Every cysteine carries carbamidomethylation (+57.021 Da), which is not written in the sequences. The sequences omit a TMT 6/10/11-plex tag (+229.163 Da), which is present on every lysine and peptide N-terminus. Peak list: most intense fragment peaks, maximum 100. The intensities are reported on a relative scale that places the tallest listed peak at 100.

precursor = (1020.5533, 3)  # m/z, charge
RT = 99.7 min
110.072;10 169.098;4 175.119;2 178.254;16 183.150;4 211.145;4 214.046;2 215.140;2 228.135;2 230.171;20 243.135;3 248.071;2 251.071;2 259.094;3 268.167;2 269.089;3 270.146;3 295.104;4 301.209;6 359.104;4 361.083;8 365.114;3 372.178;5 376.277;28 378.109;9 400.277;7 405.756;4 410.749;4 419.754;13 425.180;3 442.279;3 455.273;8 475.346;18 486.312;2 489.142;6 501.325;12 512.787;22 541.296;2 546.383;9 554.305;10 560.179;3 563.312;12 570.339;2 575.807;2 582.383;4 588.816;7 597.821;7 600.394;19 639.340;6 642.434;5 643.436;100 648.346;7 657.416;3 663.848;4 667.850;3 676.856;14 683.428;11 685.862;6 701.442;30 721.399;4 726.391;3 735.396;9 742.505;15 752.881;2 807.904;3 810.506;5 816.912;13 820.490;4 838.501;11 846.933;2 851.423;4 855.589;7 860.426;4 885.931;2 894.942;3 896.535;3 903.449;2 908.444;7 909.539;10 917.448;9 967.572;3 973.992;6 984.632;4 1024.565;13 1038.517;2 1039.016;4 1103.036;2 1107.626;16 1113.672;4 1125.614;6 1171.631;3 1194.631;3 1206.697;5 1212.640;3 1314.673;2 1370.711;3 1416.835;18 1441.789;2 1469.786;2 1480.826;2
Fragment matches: y(1) = 376.277, y(2) = 475.346, y(3) = 546.383, y(4) = 643.436, y(5) = 742.505, y(6) = 855.589, y(7) = 984.632, y(8) = 1113.672, b(1) = 301.209, b(2) = 400.277, b(3) = 501.325, b(4) = 600.394, b(5) = 701.442, b(6) = 838.501, b(6) 2+ = 419.754, b(7) = 909.539, b(7) 2+ = 455.273, b(8) = 1024.565, b(8) 2+ = 512.787, b(9) = 1125.614, b(9) 2+ = 563.312, b(10) = 1212.640, b(12) = 1370.711, b(12) 2+ = 685.862, b(13) = 1469.786, b(13) 2+ = 735.396, b(14) 2+ = 816.912, b(15) 2+ = 860.426, b(16) 2+ = 917.448, b(17) 2+ = 973.992, b(18) 2+ = 1038.517, b(19) 2+ = 1103.036, b(4)-H2O = 582.383, b(5)-H2O = 683.428, b(6)-H2O = 820.490, b(6)-H2O 2+ = 410.749, b(9)-H2O 2+ = 554.305, b(10)-H2O = 1194.631, b(10)-H2O 2+ = 597.821, b(11)-H2O 2+ = 648.346, b(12)-H2O 2+ = 676.856, b(13)-H2O 2+ = 726.391, b(14)-H2O 2+ = 807.904, b(15)-H2O 2+ = 851.423, b(16)-H2O 2+ = 908.444, a(6) = 810.506, a(13) = 1441.789, internal-PA = 169.098, internal-LE-CO = 215.140, internal-NL = 228.135, internal-LE = 243.135, internal-M[Dioxidation]S = 251.071, internal-EE = 259.094, internal-VPA = 268.167, internal-M[Dioxidation]SN = 365.114, internal-LEE = 372.178, internal-THAD = 425.180, H immonium = 110.072, intact tag = 230.171, b(18) 2+ isotope = 1039.016
Leading candidate: AVTVTHADTSTGVM[Dioxidation]SNLEELVPAVK
Est. probability: 90%
Other contenders: none in contention
Mods: dioxidation on M14; Chemical formula: C126[13C]8H225N31[15N]2O45S; Matched intensity: 75%; Protein match: Alanine--glyoxylate transaminase (Dhaf_4850, B8G0A9); Location: 131-155; Species: Desulfitobacterium hafniense; Neutral mass: 3058.638 Da; Residues the ladder does not order: T11-G12

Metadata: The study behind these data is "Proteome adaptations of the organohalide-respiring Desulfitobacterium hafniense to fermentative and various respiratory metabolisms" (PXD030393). The analysed material came from Desulfitobacterium hafniense DCB-2. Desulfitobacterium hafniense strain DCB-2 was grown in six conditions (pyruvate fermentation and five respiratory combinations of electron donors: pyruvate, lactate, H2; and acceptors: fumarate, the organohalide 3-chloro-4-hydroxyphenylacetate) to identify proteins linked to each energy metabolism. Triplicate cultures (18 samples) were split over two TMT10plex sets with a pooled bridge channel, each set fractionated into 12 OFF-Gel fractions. Recorded for this sample: strain: DCB-2; material: cells; extract: OFF-Gel peptide fraction; fraction: 03. Proteins were subjected to digestion with trypsin. The spectra come from Orbitrap Fusion Lumos, and fragmentation was by HCD.